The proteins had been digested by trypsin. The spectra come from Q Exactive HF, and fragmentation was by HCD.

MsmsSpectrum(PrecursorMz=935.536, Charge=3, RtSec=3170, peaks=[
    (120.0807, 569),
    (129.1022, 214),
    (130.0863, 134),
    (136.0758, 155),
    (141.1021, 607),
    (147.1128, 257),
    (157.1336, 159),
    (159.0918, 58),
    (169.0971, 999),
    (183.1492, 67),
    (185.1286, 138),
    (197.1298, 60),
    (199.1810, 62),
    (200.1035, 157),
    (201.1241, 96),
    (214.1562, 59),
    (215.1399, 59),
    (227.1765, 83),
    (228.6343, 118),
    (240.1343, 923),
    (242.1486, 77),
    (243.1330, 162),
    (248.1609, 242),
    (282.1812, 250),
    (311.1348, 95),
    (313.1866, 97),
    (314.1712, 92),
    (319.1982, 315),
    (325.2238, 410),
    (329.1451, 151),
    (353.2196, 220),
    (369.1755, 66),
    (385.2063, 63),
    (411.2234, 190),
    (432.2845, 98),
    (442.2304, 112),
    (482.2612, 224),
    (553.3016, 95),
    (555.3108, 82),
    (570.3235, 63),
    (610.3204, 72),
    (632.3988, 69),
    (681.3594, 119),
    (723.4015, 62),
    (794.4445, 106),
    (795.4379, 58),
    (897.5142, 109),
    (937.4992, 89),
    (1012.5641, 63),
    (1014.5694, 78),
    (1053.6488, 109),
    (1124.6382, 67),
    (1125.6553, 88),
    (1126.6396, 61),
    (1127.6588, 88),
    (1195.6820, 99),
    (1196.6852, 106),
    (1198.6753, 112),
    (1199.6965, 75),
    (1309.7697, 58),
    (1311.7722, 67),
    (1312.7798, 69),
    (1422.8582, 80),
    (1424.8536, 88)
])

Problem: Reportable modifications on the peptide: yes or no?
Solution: None to report.

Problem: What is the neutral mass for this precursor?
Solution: Taking the proton mass 1.00728 off the m/z and then multiplying by 3 gives 2803.586 Da.

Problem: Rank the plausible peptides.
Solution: APAIEAQILETFVLLALNHQSLIATK
Posterior probability: 0.99

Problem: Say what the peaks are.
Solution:
m/z 120.08: imm F
m/z 129.10: y1-H2O
m/z 130.09: y1-NH3
m/z 141.10: a2
m/z 147.11: y1
m/z 157.13: int(AI-CO)
m/z 169.10: b2
m/z 185.13: int(AI)
m/z 199.18: int(IL-CO)
m/z 200.10: int(AQ)
m/z 201.12: int(SL)
m/z 214.16: int(QI-CO)
m/z 215.14: int(IE-CO)
m/z 227.18: int(IL)
m/z 240.13: b3
m/z 242.15: int(QI)
m/z 243.13: int(IE)
m/z 248.16: y2
m/z 282.18: int(PAI)
m/z 311.13: int(EAQ-H2O)
m/z 313.19: int(AQI)
m/z 314.17: int(AIE)
m/z 319.20: y3
m/z 325.22: a4
m/z 329.15: int(EAQ)
m/z 353.22: b4
m/z 385.21: int(AIEA)
m/z 411.22: int(PAIE)
m/z 432.28: y4
m/z 442.23: int(IEAQ)
m/z 482.26: b5
m/z 553.30: b6
m/z 610.32: int(PAIEAQ)
m/z 632.40: y6
m/z 681.36: b7
m/z 794.44: b8
m/z 897.51: y8
m/z 1014.57: b19-NH3 2+
m/z 1124.64: y10
m/z 1195.68: y11
m/z 1196.69: y11 iso1

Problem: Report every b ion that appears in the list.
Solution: b2, b3, b4, b5, b6, b7 and b8.

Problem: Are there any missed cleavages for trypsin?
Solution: No missed cleavages.